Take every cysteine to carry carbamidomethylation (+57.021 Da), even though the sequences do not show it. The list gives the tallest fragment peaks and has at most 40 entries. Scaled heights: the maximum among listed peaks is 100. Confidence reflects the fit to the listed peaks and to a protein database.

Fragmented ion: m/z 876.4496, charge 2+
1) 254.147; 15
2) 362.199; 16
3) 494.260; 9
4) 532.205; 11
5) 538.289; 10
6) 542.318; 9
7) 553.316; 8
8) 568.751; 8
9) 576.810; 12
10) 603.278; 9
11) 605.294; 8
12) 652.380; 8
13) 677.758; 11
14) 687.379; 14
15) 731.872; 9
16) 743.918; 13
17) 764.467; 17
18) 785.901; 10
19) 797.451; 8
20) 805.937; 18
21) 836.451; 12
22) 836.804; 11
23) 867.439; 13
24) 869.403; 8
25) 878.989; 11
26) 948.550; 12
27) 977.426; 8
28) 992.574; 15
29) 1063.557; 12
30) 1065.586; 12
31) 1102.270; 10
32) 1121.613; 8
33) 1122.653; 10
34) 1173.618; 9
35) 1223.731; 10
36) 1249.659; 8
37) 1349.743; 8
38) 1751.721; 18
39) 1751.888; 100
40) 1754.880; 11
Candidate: CLEEVEDLIVK(hib)YR
Est. probability: 0.35
Observed mass: 1750.885 Da
Annotated peaks:
mz,ion
532.205,b4
764.467,y5
867.439,parent-H2O 2+
992.574,y7
1121.613,y8
1349.743,y10
1751.888,parent

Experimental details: The analysed material came from Mus musculus. Conditions of this sample: material: kidney. The enzyme used for digestion was trypsin. Which instrument? timsTOF Pro. Peaks come from MaxQuant's processed lists, in which most multiply charged fragments are given as 1+.